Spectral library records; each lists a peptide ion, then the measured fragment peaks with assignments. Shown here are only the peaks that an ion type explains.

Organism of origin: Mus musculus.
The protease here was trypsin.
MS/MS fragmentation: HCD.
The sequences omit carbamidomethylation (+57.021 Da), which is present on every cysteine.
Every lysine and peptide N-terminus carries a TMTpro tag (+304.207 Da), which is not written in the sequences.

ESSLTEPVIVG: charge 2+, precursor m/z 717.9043
BEGIN PEAKS
951.493 1000 (b6+)
1147.615 336 (b8+)
169.133 270 (int(PV-CO))
197.128 245 (int(PV))
721.405 217 (b4+)
933.484 168 (b6-H2O+)
822.452 166 (b5+)
804.442 135 (b5-H2O+)
310.212 109 (int(PVI))
608.321 93 (b3+)
185.165 79 (int(VI-CO))
213.160 67 (int(VI))
923.500 54 (a6+)
434.257 48 (b1+)
1048.548 48 (b7+)
175.108 42 (y2+)
1119.620 41 (a8+)
703.394 40 (b4-H2O+)
1260.702 40 (b9+)
213.087 32 (int(TE-H2O))
484.313 31 (y5+)
521.289 30 (b2+)
590.310 29 (b3-H2O+)
288.192 28 (y3+)
231.097 25 (int(TE))
693.410 22 (a4+)
409.281 21 (int(PVIV))
1129.606 15 (b8-H2O+)
328.150 13 (int(TEP))
227.103 11 (int(EP))
326.171 10 (int(EPV))
END PEAKS
Match confidence: very high, 99%

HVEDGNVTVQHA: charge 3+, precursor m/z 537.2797
BEGIN PEAKS
442.273 1000 (b1+)
478.741 654 (b6++)
227.114 649 (y2+)
569.794 371 (b8-H2O++)
555.288 358 (y5+)
221.640 290 (b1++)
335.696 271 (b3++)
421.720 244 (b5++)
940.447 236 (y9+)
393.209 230 (b4++)
528.276 229 (b7++)
338.146 174 (y3-NH3+)
541.341 162 (b2+)
414.278 150 (a1+)
956.475 136 (b6+)
355.172 133 (y3+)
271.174 127 (b2++)
654.355 120 (y6+)
825.421 119 (y8+)
337.162 106 (y3-H2O+)
454.241 105 (y4+)
531.604 104 (p-NH3+++)
1069.488 103 (y10+)
578.799 102 (b8++)
209.103 95 (y2-H2O+)
201.123 94 (int(VT))
670.384 92 (b3+)
785.412 77 (b4+)
1051.478 64 (y10-H2O+)
619.328 64 (b9-H2O++)
469.736 63 (b6-H2O++)
229.118 54 (int(VE))
1052.463 53 (y10-NH3+)
173.128 50 (int(VT-CO))
768.398 50 (y7+)
842.432 48 (b5+)
531.276 48 (p-H2O+++)
1055.546 47 (b7+)
305.214 45 (whole tag)
519.269 43 (b7-H2O++)
923.420 41 (y9-NH3+)
466.241 38 (int(TVQH))
266.124 31 (int(QH))
692.361 30 (b10++)
1168.556 30 (y11+)
END PEAKS
Match confidence: very high, 99%